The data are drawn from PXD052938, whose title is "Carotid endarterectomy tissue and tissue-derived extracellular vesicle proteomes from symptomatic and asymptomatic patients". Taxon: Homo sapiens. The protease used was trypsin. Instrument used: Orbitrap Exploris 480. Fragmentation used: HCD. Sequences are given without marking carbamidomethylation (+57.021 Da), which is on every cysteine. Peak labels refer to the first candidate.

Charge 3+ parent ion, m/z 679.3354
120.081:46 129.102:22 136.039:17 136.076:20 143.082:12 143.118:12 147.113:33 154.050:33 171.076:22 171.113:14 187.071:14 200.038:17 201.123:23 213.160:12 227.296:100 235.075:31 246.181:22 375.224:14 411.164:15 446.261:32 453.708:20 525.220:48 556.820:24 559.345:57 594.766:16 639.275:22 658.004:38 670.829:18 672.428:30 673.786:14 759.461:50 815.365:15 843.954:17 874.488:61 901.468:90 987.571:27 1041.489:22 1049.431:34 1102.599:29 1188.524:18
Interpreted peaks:
147.113,y1 +K
246.181,y2 +V
375.224,y3 +E
446.261,y4 +A
559.345,y5 +I
672.428,y6 +I
759.461,y7 +S
874.488,y8 +D
987.571,y9 +L
1102.599,y10 +D
843.954,y15^2
901.468,y16^2 +D
235.075,b2 +SM(ox)
411.164,b7^2
1049.431,b9 +LD
525.220,b9^2
639.275,b11^2 +LD
129.102,y1-H2O
171.076,b2-CH4SO
673.786,b12-H2O^2
658.004,precursor-CH4SO^3
201.123,internal SI
Best hit: SM(ox)DNSRNLDLDSIIAEVK (firm)
Modifications: oxidation on M2; Chemical formula: C83H142N24O33S; Theoretical neutral mass: 2034.9892 Da; Error: -2.4 ppm; Backbone bonds with an ion: 13 of 17; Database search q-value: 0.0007; Residues whose order the peaks leave open: S1-M2, N4-N7